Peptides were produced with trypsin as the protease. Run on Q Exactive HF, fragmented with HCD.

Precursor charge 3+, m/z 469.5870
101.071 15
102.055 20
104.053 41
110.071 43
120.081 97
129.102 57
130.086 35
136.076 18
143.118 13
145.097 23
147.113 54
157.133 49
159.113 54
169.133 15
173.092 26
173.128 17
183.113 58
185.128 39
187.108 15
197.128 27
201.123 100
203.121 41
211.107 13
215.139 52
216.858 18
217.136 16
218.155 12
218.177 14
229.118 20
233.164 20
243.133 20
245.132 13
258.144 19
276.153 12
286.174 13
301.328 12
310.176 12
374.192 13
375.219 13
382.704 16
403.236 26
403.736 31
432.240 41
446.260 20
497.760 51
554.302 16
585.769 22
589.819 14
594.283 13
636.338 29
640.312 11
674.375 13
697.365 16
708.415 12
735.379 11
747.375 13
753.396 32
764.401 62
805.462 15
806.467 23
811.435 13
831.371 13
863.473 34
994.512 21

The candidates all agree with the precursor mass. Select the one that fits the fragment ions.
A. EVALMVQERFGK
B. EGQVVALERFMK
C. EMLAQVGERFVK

Answer: A, EVALMVQERFGK. Totals of matched b and y ions: 10 for A, 1 for B and 2 for C.

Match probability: 99%
Annotation:
  101.071 imm. Q
  102.055 a1
  104.053 imm. M
  120.081 imm. F
  129.102 y1-H2O
  130.086 y1-NH3
  147.113 y1
  157.133 int. AL-CO
  185.128 int. AL
  187.108 y2-NH3
  201.123 a2
  211.107 b2-H2O
  217.136 int. LM-CO
  229.118 b2
  245.132 int. LM
  374.192 y6-NH3++
  382.704 y6++
  432.240 y7++
  497.760 y8++
  554.302 y9++
  589.819 y10++
  747.375 y6-NH3
  753.396 b7-H2O
  764.401 y6
  863.473 y7
  994.512 y8